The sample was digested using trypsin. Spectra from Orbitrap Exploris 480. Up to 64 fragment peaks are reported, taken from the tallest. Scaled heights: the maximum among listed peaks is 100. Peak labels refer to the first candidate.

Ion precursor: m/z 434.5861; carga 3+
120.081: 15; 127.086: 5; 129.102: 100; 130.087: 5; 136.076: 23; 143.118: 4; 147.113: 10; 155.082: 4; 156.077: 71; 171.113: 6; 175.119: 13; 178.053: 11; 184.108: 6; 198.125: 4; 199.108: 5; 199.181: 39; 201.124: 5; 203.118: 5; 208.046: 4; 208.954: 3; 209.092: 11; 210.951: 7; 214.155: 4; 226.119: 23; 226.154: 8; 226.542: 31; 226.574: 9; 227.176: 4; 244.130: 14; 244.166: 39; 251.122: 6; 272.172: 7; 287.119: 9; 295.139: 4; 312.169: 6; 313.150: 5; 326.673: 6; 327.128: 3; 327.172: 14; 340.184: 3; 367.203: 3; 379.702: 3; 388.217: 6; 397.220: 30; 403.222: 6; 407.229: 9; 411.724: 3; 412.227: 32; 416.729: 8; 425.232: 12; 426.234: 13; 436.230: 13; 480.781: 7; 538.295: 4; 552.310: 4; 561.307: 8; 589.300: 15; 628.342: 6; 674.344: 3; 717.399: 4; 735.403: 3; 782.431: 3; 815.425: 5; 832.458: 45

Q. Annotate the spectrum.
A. 129.102 y1-H2O | 832.458 y7 | 244.166 y2 | 199.181 a2 | 136.076 immonium Y | 589.300 int(PTNLY) | 426.234 int(PTNL) | 147.113 y1 | 407.229 y3 | 226.154 y2-H2O | 416.729 y7++ | 480.781 y8++ | 313.150 int(PTN) | 130.087 y1-NH3 | 815.425 y7-NH3 | 538.295 y9++ | 227.176 b2 | 295.139 int(PTN-H2O) | 717.399 y6-H2O | 735.403 y6

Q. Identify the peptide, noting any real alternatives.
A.
* LIDKPTNLYPK	0.99

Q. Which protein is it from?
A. Uncharacterized protein (CBS1_10145, A0ABX5QU51), residues 278 to 288.